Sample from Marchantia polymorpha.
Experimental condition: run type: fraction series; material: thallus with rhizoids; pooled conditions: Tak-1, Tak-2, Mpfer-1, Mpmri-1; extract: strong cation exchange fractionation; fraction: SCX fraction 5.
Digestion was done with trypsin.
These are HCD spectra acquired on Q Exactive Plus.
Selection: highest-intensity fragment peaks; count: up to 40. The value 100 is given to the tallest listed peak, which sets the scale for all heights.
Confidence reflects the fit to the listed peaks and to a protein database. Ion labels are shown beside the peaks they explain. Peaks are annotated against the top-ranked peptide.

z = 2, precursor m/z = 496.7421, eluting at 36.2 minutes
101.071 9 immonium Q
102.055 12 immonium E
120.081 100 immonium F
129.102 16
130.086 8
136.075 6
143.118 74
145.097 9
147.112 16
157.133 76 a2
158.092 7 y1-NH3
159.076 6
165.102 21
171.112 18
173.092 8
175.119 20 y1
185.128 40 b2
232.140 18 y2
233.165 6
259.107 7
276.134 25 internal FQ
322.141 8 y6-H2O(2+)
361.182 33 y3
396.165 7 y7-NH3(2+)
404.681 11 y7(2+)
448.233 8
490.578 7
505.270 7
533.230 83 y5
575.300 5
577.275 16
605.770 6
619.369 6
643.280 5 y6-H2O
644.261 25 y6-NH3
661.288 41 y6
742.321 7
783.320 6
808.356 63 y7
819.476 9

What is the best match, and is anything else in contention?
ALFQGDEGR
Estimated confidence: 99%

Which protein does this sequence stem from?
Glycosyltransferase (AXG93_523s1000, A0A176VW66), residues 459 to 467 (not unique: other genes encoding it, 1).